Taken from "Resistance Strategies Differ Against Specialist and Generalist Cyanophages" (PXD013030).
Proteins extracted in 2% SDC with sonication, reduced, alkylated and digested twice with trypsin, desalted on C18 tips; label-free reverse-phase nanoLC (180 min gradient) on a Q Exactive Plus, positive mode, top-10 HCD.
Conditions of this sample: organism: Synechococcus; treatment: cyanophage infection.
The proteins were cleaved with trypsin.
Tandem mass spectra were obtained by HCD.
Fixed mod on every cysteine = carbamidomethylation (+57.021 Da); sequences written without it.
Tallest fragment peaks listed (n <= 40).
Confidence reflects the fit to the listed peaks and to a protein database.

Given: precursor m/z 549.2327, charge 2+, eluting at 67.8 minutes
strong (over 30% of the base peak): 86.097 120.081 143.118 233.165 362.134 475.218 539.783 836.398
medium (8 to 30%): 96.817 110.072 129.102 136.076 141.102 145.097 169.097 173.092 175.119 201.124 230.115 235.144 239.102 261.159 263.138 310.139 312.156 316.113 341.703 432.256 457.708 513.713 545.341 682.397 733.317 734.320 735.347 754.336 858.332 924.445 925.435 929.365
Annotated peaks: 175.119 (y1), 858.332 (y6), 929.365 (y7), 513.713 (y8²⁺), 169.097 (b2), 141.102 (a2), 120.081 (Imm-F)
Candidate peptides:
1. APADFEEM(+31.99)R, probability 70%
2. another sequence or form, probability 30%